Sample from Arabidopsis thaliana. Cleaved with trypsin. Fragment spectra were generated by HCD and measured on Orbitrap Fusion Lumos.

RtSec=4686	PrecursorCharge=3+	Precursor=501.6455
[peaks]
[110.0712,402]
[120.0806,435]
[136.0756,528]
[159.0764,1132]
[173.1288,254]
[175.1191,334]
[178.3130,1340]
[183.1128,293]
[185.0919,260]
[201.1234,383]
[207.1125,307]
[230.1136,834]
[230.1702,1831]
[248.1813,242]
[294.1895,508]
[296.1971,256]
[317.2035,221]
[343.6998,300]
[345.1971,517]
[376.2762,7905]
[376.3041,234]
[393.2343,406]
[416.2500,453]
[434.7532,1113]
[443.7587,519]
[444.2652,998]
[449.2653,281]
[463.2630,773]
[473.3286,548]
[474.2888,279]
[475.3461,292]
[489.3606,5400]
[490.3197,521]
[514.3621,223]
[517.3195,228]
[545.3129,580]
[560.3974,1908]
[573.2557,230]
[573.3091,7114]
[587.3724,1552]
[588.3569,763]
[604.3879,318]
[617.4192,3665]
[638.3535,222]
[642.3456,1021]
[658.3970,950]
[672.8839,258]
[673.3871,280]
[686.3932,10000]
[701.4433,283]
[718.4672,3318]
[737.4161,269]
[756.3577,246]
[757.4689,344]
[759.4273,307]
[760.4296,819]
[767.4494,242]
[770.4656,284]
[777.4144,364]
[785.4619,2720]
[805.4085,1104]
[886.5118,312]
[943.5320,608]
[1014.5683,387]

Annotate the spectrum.
376.2762 y1 +K(tmt); 489.3606 y2 +L; 560.3974 y3 +A; 617.4192 y4 +G; 718.4672 y5 +T; 345.1971 b1 +(tmt)-D; 444.2652 b2 +V; 573.3091 b3 +E; 686.3932 b4 +L; 785.4619 b5 +V; 886.5118 b6 +T; 943.5320 b7 +G; 1014.5683 b8 +A; 701.4433 y5-NH3; 767.4494 b5-H2O; 317.2035 a1; 545.3129 a3; 658.3970 a4; 757.4689 a5; 159.0764 TG internal; 173.1288 VT-CO internal; 183.1128 VT-H2O internal; 201.1234 VT internal; 230.1136 TGA internal; 230.1702 whole tag

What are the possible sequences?
(tmt)-DVELVTGALK(tmt)
Certainty: 99%